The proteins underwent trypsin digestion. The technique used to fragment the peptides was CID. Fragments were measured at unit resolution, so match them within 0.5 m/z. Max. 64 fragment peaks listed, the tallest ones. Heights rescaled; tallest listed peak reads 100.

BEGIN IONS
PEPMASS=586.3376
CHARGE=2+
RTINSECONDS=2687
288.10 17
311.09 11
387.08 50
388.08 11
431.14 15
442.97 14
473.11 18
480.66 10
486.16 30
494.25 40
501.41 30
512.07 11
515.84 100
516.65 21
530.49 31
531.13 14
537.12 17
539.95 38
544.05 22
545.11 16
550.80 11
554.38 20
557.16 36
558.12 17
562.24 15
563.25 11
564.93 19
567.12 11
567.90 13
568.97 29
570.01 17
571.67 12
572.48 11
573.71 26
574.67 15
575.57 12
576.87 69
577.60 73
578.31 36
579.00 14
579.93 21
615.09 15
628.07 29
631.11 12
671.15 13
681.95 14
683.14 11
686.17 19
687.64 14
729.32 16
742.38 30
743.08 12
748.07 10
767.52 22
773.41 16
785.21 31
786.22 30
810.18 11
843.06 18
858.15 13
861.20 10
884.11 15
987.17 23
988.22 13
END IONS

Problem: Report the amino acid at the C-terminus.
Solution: Arginine [R].

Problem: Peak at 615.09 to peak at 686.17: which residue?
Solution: Taking the difference yields 71.08, in agreement with alanine (A), residue mass 71.04.

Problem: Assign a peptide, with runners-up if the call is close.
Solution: {"AIEETAAVVLR": "near certain, 99%"}

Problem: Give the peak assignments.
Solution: 288.10: y2, 387.08: y3, 388.08: y3 M+1, 442.97: b4, 486.16: y4, 494.25: y9++, 544.05: b5, 550.80: y10++, 557.16: y5, 558.12: y5 M+1, 576.87: precursor-H2O++, 615.09: b6, 686.17: b7, 729.32: y7, 785.21: b8